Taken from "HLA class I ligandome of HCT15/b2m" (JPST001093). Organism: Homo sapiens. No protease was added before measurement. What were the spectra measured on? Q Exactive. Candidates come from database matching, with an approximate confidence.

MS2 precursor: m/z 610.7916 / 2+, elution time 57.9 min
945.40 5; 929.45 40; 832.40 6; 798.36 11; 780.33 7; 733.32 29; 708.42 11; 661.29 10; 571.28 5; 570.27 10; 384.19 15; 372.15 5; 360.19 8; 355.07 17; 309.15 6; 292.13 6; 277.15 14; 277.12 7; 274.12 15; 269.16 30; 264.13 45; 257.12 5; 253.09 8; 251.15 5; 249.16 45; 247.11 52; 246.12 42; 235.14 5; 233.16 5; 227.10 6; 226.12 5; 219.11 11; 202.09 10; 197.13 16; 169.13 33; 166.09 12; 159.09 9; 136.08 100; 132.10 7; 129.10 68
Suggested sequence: QYPVYWDHL - 0.99
Mods: none | Chemical formula: C60H77N13O15 | Calculated mass: 1219.5662 Da | Precursor error: +2.0 ppm | Explained intensity: 55% | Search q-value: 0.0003 | Protein's organism: Homo sapiens | Precursor neutral mass: 1219.569 Da | Stretches of unproven order: Q1-Y2
Assigned peaks: Imm-Y (136.08) | a2+ (264.13) | y7+ (929.45) | internal PV-CO (169.13) | y2+ (269.16) | y5+ (733.32) | internal PV (197.13) | b2-H2O+ (274.12) | y3+ (384.19) | internal PVYWDH (798.36) | internal PVYWD (661.29) | y4+ (570.27) | Imm-W (159.09) | internal DH (253.09) | internal YPV (360.19) | y1+ (132.10) | y6+ (832.40) | b2+ (292.13) | b3-NH3+ (372.15) | y2-H2O+ (251.15)